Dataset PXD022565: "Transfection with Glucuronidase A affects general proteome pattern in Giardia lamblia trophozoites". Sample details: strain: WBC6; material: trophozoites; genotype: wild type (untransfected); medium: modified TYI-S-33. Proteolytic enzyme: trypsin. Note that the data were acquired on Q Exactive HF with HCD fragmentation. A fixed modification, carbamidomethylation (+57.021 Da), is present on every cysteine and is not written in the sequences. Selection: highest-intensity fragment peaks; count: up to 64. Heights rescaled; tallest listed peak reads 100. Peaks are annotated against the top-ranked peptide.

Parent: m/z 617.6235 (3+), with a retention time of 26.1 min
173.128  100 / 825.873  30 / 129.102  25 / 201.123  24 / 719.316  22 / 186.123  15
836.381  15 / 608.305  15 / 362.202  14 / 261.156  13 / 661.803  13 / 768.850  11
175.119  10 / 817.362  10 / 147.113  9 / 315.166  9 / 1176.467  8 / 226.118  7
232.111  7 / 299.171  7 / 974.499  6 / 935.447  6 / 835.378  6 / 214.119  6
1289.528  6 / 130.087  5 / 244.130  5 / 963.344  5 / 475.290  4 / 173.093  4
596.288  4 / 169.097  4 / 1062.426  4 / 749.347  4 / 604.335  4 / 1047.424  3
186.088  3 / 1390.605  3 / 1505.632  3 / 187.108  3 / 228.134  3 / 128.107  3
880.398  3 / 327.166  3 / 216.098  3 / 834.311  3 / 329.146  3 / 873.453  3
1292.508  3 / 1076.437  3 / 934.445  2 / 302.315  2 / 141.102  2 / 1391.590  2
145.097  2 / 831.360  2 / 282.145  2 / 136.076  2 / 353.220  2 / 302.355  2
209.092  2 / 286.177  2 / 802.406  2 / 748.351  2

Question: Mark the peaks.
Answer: y1-18 at 129.10, y1-17 at 130.09, y1 at 147.11, y3-17^2 at 173.09, a2 at 173.13, NV-28 internal at 186.12, b2 at 201.12, NV internal at 214.12, TN internal at 216.10, LN internal at 228.13, y2-17 at 244.13, y2 at 261.16, b3 at 315.17, NVD internal at 329.15, y3 at 362.20, y4 at 475.29, y10^2 at 596.29, y5 at 604.34, y11^2 at 661.80, y12^2 at 719.32, y13^2 at 768.85, y14-17^2 at 817.36, y14^2 at 825.87

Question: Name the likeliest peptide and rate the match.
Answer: SLNVDMSDRNDEITNK
How sure: firm
Close rivals: none close

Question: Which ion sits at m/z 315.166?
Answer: It is b3 at m/z 315.166: the first 3 residues (SLN), charge 1+.